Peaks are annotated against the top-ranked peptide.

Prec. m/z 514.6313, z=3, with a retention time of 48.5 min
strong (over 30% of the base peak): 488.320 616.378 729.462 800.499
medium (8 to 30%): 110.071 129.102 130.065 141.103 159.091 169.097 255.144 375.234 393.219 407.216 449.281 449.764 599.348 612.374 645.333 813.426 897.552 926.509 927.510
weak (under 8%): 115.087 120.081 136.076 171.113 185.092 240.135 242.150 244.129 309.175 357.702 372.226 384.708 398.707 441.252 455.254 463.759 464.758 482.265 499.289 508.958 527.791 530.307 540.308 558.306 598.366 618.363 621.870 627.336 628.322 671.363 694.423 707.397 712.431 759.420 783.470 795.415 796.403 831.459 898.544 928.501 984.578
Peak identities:
y3 375.23
y4 488.32
y5 616.38
y6 729.46
y7 800.50
y8 897.55
y8++ 449.28
y9 984.58
y12++ 707.40
b2 244.13
b3 372.23
b4 558.31
b5 645.33
b7 813.43
b7++ 407.22
b8 926.51
b8++ 463.76
b9++ 527.79
y5-H2O 598.37
y5-NH3 599.35
y6-NH3 712.43
y7-NH3 783.47
b7-H2O 795.42
b7-NH3 796.40
b7-NH3++ 398.71
prec-NH3+++ 508.96
internal PA-CO 141.10
internal PA 169.10
internal SP 185.09
internal LQ 242.15
immonium W 159.09
Best hit: KDKWSPALQIRTV [99%]
Calculated monoisotopic mass: 1540.8726 Da
Precursor mass error: -0.3 ppm
Explained intensity: 66%
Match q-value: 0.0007
Observed mass: 1540.872 Da
Another precursor seems to contribute: KEALGIPAAASFKHV, charge 3, m/z 513.63; its peaks: y2 255.14, b5 499.29, y4 530.31, b6 612.37, y7 759.42, y9 927.51

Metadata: The study's record names Escherichia coli and Homo sapiens. Experimental condition: strain: A549; material: cells. The experiment did not involve protease digestion of the sample. Spectra were recorded on Orbitrap Exploris 480 using HCD fragmentation.